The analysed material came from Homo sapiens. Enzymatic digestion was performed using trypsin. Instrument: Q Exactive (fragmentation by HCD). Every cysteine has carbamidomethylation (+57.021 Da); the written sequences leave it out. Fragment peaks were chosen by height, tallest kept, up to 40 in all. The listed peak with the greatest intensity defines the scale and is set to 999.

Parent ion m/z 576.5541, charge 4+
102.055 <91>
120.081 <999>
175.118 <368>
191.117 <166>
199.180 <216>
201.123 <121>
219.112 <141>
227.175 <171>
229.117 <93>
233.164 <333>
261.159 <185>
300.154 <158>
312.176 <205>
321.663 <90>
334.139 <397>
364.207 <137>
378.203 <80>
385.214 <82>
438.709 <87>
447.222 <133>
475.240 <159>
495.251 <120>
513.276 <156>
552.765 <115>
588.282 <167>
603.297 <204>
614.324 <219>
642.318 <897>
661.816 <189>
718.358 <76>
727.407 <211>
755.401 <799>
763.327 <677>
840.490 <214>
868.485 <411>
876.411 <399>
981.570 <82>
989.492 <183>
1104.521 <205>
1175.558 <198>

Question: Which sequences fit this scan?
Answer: LRDQELILFADLLCQYHR, 0.99

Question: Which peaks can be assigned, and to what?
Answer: 175.118 y1 | 312.176 y2 | 475.240 y3 | 603.297 y4 | 763.327 y5 | 876.411 y6 | 438.709 y6^2 | 989.492 y7 | 495.251 y7^2 | 1104.521 y8 | 552.765 y8^2 | 1175.558 y9 | 588.282 y9^2 | 661.816 y10^2 | 718.358 y11^2 | 385.214 b3 | 513.276 b4 | 642.318 b5 | 321.663 b5^2 | 755.401 b6 | 378.203 b6^2 | 868.485 b7 | 981.570 b8 | 614.324 a5 | 727.407 a6 | 840.490 a7 | 191.117 internal FA-CO | 199.180 internal LI-CO | 201.123 internal DL-CO | 219.112 internal FA | 227.175 internal LI | 229.117 internal DL | 233.164 internal LF-CO | 261.159 internal LF | 300.154 internal ADL | 334.139 internal FAD | 447.222 internal LFAD | 102.055 imm. E | 120.081 imm. F

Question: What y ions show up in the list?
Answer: y1, y2, y3, y4, y5, y6, y7, y8, y9, y10 and y11.

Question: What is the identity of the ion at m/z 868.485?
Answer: m/z 868.485 represents b7, namely the first 7 residues (LRDQELI), charge 1+.